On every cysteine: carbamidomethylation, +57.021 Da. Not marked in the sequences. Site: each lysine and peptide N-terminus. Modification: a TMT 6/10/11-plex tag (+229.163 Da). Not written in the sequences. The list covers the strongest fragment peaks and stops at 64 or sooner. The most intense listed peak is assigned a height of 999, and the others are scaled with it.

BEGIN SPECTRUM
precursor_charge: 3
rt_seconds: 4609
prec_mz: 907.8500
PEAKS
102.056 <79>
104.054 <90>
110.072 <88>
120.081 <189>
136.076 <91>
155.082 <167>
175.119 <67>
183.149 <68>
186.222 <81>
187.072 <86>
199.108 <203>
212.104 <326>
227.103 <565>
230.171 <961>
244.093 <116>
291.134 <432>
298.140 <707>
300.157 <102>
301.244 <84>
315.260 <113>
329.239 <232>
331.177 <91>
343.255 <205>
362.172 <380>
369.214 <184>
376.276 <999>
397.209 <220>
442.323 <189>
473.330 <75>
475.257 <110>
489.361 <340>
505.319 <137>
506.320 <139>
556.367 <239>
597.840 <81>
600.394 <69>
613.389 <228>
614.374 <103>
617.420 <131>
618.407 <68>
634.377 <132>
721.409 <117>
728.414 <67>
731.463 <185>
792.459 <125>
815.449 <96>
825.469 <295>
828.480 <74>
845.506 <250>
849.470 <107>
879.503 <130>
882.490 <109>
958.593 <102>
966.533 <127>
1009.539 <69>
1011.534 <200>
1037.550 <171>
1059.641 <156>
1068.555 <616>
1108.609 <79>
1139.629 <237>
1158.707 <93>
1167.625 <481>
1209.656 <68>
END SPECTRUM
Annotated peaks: 376.276 [y1 +K]; 489.361 [y2 +I]; 617.420 [y3 +Q]; 731.463 [y4 +N]; 845.506 [y5 +N]; 958.593 [y6 +L]; 1059.641 [y7 +T]; 1158.707 [y8 +V]; 329.239 [b1 +V]; 442.323 [b2 +L]; 556.367 [b3 +N]; 613.389 [b4 +G]; 825.469 [b6 +PD]; 882.490 [b7 +G]; 1011.534 [b8 +E]; 1068.555 [b9 +G]; 1167.625 [b10 +V]; 600.394 [y3-NH3]; 828.480 [y5-NH3]; 301.244 [a1]; 1139.629 [a10]; 244.093 [int. GEG]; 298.140 [int. PEA]; 300.157 [int. EAV]; 397.209 [int. VPEA]; 102.056 [imm E]; 230.171 [tag ion]
Candidates:
#1 VLNGPDGEGVPEAVVTLNNQIK | 0.99
Theoretical neutral mass: 2720.5114 Da | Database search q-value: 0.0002 | From protein: BOS complex subunit NOMO1 (Nomo1, Q6GQT9) | Residues whose order the peaks leave open: P5-D6, P11-V14

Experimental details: Sample organism: Mus musculus. Proteolytic enzyme: trypsin. Data acquired on Q Exactive HF.